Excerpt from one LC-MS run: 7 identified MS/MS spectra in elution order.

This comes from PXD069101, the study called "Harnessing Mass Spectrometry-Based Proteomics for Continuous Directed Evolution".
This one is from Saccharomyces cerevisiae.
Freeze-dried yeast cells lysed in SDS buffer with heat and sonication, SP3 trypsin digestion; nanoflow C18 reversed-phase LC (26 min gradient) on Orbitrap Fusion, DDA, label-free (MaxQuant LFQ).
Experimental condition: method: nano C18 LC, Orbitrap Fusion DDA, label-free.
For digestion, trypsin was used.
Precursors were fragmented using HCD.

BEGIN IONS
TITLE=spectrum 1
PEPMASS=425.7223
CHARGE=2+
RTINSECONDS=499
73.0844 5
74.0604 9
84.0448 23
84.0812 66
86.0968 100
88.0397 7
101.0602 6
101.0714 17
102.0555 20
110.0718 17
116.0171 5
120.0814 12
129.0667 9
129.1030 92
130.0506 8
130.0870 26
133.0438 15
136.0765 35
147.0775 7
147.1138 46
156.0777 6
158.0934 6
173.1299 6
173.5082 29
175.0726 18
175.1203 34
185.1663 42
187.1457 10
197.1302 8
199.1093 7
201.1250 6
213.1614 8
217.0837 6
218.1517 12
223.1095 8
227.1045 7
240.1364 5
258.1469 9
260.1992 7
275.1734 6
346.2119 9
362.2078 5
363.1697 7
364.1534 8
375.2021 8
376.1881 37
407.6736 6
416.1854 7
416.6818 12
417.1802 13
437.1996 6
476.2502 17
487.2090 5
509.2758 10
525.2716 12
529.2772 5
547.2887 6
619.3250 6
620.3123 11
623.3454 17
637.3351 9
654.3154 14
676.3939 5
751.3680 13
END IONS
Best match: VPEYSGAK
Confidence in the match: very high
Formula: C38H59N9O13 | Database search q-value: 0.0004 | Order not shown by the fragments: none
Peaks accounted for: 84.0448: E-H2O immonium; 84.0812: K-NH3 immonium; 102.0555: E immonium; 129.1030: y1-H2O; 130.0870: y1-NH3; 136.0765: Y immonium; 147.1138: y1; 197.1302: b2; 201.1250: y2-NH3; 218.1517: y2; 258.1469: y3-NH3; 275.1734: y3; 362.2078: y4; 376.1881: y7^2; 525.2716: y5; 654.3154: y6; 751.3680: y7

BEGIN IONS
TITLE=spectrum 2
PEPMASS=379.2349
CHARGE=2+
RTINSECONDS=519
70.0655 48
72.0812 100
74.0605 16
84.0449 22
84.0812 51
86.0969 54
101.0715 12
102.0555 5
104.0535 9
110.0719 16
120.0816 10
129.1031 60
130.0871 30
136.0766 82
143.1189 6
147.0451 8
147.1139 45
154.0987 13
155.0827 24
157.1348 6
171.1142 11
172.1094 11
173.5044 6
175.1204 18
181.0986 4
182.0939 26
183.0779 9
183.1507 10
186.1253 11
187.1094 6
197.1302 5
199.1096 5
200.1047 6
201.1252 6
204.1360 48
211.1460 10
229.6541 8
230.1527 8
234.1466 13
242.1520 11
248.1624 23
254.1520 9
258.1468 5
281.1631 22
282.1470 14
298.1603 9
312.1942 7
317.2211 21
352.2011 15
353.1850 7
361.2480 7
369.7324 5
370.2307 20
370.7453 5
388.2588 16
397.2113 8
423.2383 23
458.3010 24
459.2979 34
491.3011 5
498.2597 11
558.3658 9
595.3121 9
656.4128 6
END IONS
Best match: QAVAALGK
Confidence in the match: very high
Formula: C33H60N10O10 | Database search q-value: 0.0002 | Order not shown by the fragments: Q1-A2
Peaks accounted for: 72.0812: V immonium; 84.0449: Q-NH3 immonium; 84.0812: K-NH3 immonium; 86.0969: L/I immonium; 101.0715: a1; 129.1031: y1-H2O; 130.0871: y1-NH3; 143.1189: int. AV-CO; 147.1139: y1; 171.1142: int. AV; 172.1094: a2; 182.0939: b2-H2O; 183.0779: b2-NH3; 186.1253: y2-H2O; 187.1094: y2-NH3; 200.1047: b2; 204.1360: y2; 230.1527: y5^2; 242.1520: int. AVA; 281.1631: b3-H2O; 282.1470: b3-NH3; 317.2211: y3; 352.2011: b4-H2O; 353.1850: b4-NH3; 370.2307: prec-H2O^2; 388.2588: y4; 423.2383: b5-H2O; 459.2979: y5; 558.3658: y6

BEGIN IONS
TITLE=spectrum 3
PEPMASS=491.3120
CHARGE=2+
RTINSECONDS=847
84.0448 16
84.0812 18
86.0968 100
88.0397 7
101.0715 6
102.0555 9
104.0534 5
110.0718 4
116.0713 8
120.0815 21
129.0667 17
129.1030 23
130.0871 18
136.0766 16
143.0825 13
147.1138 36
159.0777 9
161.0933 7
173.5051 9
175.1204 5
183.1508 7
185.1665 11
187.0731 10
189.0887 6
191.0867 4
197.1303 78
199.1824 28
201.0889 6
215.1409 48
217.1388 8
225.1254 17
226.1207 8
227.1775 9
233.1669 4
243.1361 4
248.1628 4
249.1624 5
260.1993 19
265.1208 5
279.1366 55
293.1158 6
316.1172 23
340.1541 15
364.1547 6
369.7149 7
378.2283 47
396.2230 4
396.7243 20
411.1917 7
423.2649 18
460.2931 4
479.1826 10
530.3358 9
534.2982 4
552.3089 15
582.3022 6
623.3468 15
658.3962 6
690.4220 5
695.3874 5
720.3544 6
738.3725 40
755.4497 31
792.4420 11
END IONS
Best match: QPLIKPASK
Confidence in the match: high
Formula: C45H80N12O12 | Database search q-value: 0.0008 | Order not shown by the fragments: Q1-P2, K5-S8
Peaks accounted for: 84.0448: Q-NH3 immonium; 84.0812: K-NH3 immonium; 86.0968: L/I immonium; 101.0715: a1; 129.1030: y1-H2O; 130.0871: y1-NH3; 147.1138: y1; 226.1207: b2; 530.3358: y5

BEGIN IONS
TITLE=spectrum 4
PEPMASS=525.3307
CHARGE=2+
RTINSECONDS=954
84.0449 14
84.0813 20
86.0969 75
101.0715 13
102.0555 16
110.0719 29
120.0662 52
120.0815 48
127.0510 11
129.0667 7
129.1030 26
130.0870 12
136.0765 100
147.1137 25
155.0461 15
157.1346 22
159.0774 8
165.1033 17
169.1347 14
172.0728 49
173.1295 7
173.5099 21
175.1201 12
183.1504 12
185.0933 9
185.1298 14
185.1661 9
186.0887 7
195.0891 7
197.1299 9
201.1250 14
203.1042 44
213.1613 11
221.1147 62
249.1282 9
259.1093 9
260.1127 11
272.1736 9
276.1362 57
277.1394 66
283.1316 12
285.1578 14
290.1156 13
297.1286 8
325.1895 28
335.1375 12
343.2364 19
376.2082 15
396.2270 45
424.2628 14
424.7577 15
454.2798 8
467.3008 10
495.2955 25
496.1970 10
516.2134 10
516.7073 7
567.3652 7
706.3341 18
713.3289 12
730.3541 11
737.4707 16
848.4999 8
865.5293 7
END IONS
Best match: LAQGLLHLGK
Confidence in the match: very high
Formula: C48H84N14O12 | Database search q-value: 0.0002 | Order not shown by the fragments: L1-A2, G4-L5, H7-G9
Peaks accounted for: 84.0449: Q-NH3 immonium; 84.0813: K-NH3 immonium; 86.0969: L/I immonium; 101.0715: Q immonium; 110.0719: H immonium; 129.1030: y1-H2O; 130.0870: y1-NH3; 147.1137: y1; 157.1346: a2; 185.1298: b2; 424.7577: y8-NH3^2; 454.2798: y4; 567.3652: y5; 737.4707: y7; 848.4999: y8-NH3; 865.5293: y8

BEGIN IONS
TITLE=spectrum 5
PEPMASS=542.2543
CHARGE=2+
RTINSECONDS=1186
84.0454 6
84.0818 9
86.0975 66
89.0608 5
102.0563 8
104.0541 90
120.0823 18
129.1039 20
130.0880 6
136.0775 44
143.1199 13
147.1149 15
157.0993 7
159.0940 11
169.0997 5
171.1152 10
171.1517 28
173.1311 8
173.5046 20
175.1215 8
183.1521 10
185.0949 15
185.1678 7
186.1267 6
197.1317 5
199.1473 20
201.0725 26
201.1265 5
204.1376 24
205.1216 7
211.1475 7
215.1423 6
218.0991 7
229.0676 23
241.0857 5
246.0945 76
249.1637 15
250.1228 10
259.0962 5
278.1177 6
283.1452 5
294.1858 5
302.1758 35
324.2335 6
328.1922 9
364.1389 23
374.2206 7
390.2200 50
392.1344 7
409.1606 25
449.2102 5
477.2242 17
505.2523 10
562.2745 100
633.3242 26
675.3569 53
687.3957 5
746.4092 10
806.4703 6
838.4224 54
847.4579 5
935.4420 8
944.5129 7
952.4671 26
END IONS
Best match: MNYLGDWGK
Confidence in the match: very high
Formula: C49H70N12O14S | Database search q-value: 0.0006 | Order not shown by the fragments: none
Peaks accounted for: 84.0818: K-NH3 immonium; 86.0975: L/I immonium; 104.0541: M immonium; 129.1039: y1-H2O; 130.0880: y1-NH3; 136.0775: Y immonium; 143.1199: int. LG-CO; 147.1149: y1; 159.0940: W immonium; 171.1152: int. LG; 186.1267: y2-H2O; 204.1376: y2; 218.0991: a2; 229.0676: b2-NH3; 246.0945: b2; 250.1228: int. NY-CO; 278.1177: int. NY; 390.2200: y3; 392.1344: b3-NH3; 409.1606: b3; 449.2102: int. YLGD; 505.2523: y4; 562.2745: y5; 675.3569: y6; 838.4224: y7; 935.4420: y8-NH3; 952.4671: y8

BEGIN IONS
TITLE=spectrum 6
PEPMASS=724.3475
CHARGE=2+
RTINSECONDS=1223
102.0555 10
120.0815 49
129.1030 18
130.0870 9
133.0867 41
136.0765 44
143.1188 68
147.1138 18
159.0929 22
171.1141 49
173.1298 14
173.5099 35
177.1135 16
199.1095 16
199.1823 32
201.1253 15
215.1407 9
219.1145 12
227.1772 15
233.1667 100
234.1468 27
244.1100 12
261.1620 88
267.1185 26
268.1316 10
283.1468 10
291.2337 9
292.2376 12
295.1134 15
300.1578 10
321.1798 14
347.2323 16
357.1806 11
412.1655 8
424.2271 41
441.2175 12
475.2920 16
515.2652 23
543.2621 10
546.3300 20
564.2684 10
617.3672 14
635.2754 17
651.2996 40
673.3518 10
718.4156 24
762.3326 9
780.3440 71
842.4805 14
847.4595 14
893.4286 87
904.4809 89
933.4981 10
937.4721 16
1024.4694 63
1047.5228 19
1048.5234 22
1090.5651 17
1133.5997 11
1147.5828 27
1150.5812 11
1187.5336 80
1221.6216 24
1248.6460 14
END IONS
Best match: LFYMLESNESSK
Confidence in the match: very high
Formula: C64H98N14O22S | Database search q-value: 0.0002 | Order not shown by the fragments: L1-F2, N8-E9
Peaks accounted for: 102.0555: E immonium; 120.0815: F immonium; 129.1030: y1-H2O; 130.0870: y1-NH3; 136.0765: Y immonium; 147.1138: y1; 233.1667: a2; 234.1468: y2; 261.1620: b2; 267.1185: int. YM-CO; 295.1134: int. YM; 321.1798: y3; 424.2271: b3; 564.2684: y5; 651.2996: y6; 762.3326: y7-H2O; 780.3440: y7; 893.4286: y8; 1024.4694: y9; 1187.5336: y10

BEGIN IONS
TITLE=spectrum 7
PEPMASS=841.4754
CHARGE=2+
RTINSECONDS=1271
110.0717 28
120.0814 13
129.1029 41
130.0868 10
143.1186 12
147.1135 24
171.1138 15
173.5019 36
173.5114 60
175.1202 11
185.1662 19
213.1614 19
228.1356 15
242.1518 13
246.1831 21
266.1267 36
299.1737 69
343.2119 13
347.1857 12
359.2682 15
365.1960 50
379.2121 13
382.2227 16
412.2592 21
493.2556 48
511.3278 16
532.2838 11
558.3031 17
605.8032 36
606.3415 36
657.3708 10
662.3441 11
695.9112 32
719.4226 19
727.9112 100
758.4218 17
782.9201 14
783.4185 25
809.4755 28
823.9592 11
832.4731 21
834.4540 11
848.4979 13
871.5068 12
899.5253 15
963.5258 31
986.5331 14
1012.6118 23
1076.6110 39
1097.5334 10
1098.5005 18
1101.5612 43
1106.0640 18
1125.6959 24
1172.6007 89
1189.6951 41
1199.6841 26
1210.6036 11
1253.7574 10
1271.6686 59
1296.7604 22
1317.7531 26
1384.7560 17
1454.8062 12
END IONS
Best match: VQHQLIDSAAM(ox)ILVK
Confidence in the match: very high
Formula: C74H128N20O22S | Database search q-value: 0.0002 | Order not shown by the fragments: V1-Q2, S8-A10
Peaks accounted for: 110.0717: H immonium; 129.1029: y1-H2O; 130.0868: y1-NH3; 147.1135: y1; 185.1662: int. LV-CO; 213.1614: int. LV; 228.1356: b2; 242.1518: int. QL; 246.1831: y2; 266.1267: int. QH; 347.1857: b3-H2O; 359.2682: y3; 365.1960: b3; 379.2121: int. HQL; 493.2556: b4; 532.2838: b10^2; 605.8032: b11^2; 606.3415: b5; 662.3441: b12^2; 695.9112: y13-CH4SO^2; 719.4226: b6; 727.9112: y13^2; 809.4755: prec-CH4SO^2; 832.4731: prec-H2O^2; 834.4540: b7; 848.4979: y8; 899.5253: y9-CH4SO; 963.5258: y9; 1012.6118: y10-CH4SO; 1076.6110: y10; 1125.6959: y11-CH4SO; 1189.6951: y11; 1210.6036: b11; 1253.7574: y12-CH4SO; 1317.7531: y12; 1454.8062: y13